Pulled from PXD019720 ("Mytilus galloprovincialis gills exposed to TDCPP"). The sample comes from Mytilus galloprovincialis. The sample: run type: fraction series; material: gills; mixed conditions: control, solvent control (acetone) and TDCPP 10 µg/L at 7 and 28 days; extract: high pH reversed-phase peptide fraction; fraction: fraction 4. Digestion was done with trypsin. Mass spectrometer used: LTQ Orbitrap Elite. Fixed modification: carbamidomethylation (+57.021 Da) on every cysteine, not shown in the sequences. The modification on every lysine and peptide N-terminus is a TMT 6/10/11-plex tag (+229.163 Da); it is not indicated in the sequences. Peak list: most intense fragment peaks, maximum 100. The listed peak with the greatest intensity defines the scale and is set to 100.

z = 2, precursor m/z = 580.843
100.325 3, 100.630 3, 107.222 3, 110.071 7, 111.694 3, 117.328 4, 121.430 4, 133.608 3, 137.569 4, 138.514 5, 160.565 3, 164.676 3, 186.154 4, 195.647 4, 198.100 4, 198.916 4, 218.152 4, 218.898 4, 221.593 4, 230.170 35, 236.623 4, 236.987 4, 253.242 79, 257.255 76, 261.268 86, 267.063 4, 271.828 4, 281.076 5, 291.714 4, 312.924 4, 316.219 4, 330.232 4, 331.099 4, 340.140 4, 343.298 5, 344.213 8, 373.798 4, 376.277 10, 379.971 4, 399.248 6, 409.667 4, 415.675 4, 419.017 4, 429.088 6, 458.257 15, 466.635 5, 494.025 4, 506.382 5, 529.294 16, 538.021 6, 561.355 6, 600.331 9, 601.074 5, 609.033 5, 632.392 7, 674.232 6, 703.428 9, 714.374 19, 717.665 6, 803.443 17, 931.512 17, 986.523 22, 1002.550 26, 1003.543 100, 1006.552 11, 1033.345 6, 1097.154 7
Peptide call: NNAANAK
Match confidence: 0.90
Modifications: only the fixed ones | Calculated monoisotopic mass: 1159.6715 Da | Backbone bonds with an ion: 6 of 6 | Protein: Dynein heavy chain 1, cytosolic (MGAL_10B028898, A0A8B6BRE7) | Position in protein: 1325-1331 | Species: Mytilus galloprovincialis
Peak assignments:
230.170,tag ion
316.219,a1
344.213,b1
376.277,y1
458.257,b2
529.294,b3
561.355,y3
600.331,b4
632.392,y4
703.428,y5
714.374,b5